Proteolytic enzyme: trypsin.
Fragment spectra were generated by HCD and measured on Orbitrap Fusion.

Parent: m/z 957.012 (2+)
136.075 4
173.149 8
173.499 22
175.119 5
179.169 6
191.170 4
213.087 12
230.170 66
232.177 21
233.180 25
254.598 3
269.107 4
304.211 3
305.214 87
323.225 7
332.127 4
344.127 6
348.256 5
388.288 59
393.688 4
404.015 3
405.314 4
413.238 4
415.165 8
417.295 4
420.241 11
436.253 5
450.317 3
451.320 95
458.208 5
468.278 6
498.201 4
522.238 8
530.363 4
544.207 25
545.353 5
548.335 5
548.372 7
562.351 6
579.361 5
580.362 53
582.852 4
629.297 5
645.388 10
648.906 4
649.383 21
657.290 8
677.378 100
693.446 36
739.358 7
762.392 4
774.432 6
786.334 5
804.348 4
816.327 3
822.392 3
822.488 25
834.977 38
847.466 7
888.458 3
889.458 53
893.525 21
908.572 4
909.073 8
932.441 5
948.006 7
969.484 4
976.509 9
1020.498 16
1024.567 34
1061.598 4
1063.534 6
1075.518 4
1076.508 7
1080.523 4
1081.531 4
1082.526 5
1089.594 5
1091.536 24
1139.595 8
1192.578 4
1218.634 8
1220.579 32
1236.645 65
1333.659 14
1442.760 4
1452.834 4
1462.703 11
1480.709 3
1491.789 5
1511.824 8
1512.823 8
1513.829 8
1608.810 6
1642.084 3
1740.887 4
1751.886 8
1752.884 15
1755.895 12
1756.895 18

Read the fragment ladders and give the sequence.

Precursor at m/z 957.012 and 2+, hence neutral mass 1912.009 Da.

y series | from C-terminus | start H2O + H+ (19.018):
y1 451.320: +432.302 = K(+304.21)
y2 580.362: +129.042 = E
y3 693.446: +113.084 = L/I
y4 822.488: +129.042 = E
y5 893.525: +71.037 = A
y6 1024.567: +131.042 = M
y7 1139.595: +115.028 = D
y8 1236.645: +97.050 = P
Delta (MH+ - last y): 676.37 = a gap, not read here

Here is the b series, read from the N-terminus and starting from a proton (1.007):
b 677.378: +676.371 = a gap, not read here
b 774.432: +97.054 = P
b 889.458: +115.026 = D
b 1020.498: +131.040 = M
b 1091.536: +71.038 = A
b 1220.579: +129.043 = E
b 1333.659: +113.080 = L/I
b 1462.703: +129.044 = E
From the final b ion to the full peptide (MH+, water subtracted): 432.30 = K(+304.21)

That gives <676.371>PDMAELEK[TMTpro]; these steps do not settle the rest. L is written for L/I.

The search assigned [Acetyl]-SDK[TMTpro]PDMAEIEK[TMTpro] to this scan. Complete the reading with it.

676.371 = [Acetyl]-SDK[TMTpro] (calculated 676.372)
The whole peptide comes to 1912.011 Da, against 1912.009 measured.

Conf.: secure, 99%
Identified fragments: y1+ +K[TMTpro] = 451.320; y2+ +E = 580.362; y3+ +I = 693.446; y4+ +E = 822.488; y5+ +A = 893.525; y6+ +M = 1024.567; y7+ +D = 1139.595; y8+ +P = 1236.645; y9++ +K[TMTpro] = 834.977; b3+ +[Acetyl]-SDK[TMTpro] = 677.378; b4+ +P = 774.432; b5+ +D = 889.458; b6+ +M = 1020.498; b7+ +A = 1091.536; b8+ +E = 1220.579; b9+ +I = 1333.659; b10+ +E = 1462.703; y2-H2O+ = 562.351; y8-H2O+ = 1218.634; a3+ = 649.383; a7+ = 1063.534; a8+ = 1192.578; parent-H2O++ = 948.006; int PD = 213.087; int MAE = 332.127; int PDM = 344.127; int PDMA = 415.165; int K[TMTpro]P = 530.363; int PDMAE = 544.207; int DK[TMTpro] = 548.335; int DK[TMTpro]P = 645.388; int PDMAEI = 657.290; cleaved tag = 305.214